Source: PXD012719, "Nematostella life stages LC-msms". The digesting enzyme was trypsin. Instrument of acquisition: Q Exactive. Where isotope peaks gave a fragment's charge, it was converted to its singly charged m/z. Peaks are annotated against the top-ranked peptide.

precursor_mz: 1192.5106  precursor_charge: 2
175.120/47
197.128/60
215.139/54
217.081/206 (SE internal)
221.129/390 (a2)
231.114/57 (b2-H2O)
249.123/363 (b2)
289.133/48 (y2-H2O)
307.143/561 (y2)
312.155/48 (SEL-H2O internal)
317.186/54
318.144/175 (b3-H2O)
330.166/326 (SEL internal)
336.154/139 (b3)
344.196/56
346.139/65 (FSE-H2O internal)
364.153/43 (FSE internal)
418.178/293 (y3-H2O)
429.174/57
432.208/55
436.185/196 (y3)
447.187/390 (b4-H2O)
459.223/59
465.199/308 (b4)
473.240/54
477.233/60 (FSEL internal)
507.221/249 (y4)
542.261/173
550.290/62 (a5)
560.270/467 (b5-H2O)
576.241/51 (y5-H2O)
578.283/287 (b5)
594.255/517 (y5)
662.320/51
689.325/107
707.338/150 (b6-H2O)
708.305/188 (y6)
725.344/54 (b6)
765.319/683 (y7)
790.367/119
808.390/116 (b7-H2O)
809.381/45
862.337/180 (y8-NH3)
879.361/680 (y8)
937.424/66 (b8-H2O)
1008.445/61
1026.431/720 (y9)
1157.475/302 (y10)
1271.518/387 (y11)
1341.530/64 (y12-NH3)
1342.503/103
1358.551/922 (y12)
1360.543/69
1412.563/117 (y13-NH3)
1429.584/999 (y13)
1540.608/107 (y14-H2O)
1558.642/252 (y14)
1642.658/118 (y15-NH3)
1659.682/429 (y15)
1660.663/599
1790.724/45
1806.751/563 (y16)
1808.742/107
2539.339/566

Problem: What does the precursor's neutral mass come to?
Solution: From (m/z − 1.00728) × 2 we get 2383.007 Da.

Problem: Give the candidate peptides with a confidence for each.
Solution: TFSELFTEASNMFNGNSAEC(cam)K
How sure: high

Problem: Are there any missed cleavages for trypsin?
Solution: The peptide contains none.